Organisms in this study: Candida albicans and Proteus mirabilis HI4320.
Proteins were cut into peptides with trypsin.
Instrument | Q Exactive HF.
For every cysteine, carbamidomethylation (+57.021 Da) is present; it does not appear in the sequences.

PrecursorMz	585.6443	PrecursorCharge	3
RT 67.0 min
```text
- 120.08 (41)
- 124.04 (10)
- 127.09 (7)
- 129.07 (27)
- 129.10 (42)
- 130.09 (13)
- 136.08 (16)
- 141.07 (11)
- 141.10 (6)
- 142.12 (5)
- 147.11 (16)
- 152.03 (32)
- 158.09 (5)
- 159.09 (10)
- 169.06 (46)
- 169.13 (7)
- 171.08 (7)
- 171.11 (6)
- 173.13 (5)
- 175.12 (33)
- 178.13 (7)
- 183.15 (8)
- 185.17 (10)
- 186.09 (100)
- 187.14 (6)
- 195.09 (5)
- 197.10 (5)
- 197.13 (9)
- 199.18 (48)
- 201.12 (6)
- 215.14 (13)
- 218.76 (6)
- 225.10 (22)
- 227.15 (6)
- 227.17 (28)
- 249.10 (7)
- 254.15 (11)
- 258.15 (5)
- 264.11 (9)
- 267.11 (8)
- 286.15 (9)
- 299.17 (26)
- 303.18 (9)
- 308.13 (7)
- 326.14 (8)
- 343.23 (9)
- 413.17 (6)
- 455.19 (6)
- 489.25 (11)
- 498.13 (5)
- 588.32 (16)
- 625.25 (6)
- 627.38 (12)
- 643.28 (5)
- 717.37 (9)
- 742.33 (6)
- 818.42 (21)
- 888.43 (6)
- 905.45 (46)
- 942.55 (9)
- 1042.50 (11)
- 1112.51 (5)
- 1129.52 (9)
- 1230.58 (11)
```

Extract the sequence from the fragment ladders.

With a charge of 3+, the precursor at m/z 585.6443 amounts to 1753.911 Da as a neutral molecule.

y ladder from the C-terminus, baseline water + proton = 19.018:
y1 175.12: +156.10 = R
y2 303.18: +128.06 = Q
y3 489.25: +186.07 = W
y4 588.32: +99.07 = V
y5 717.37: +129.05 = E
y6 818.42: +101.05 = T
y7 905.45: +87.03 = S
y8 1042.50: +137.05 = H
y9 1129.52: +87.02 = S
y10 1230.58: +101.06 = T
Gap between the last y ion and the whole peptide (MH+): 524.34 = a gap, left open

For the b series, read from the N-terminus and start from a proton (1.007):
b2 186.09: +185.08 = tentatively A + N, or G + Q, order unknown
b3 299.17: +113.08 = L/I

b 299.17 plus y 1230.58 differs from the neutral mass plus two protons by 226.18 = maybe L/I + L/I

Partial sequence: (185.08 Da)L(226.18 Da)TSHSTEVWQR. L = Leu or Ile.

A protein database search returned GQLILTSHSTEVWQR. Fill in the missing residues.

185.08: GQ, 185.080 by calculation
226.18: IL, 226.168 by calculation
Peptide mass: 1753.911 Da (calculated).

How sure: 0.99
Ion assignments: 158.09: a2; 159.09: immonium W; 169.06: b2-NH3; 175.12: y1; 186.09: b2; 187.14: LT-CO internal; 197.10: SH-CO internal; 197.13: LT-H2O internal; 199.18: LI-CO internal; 215.14: LT internal; 225.10: SH internal; 227.17: LI internal; 286.15: y2-NH3; 299.17: b3; 303.18: y2; 326.14: TSH internal; 455.19: HSTE internal; 489.25: y3; 588.32: y4; 717.37: y5; 818.42: y6; 888.43: y7-NH3; 905.45: y7; 1042.50: y8; 1112.51: y9-NH3; 1129.52: y9; 1230.58: y10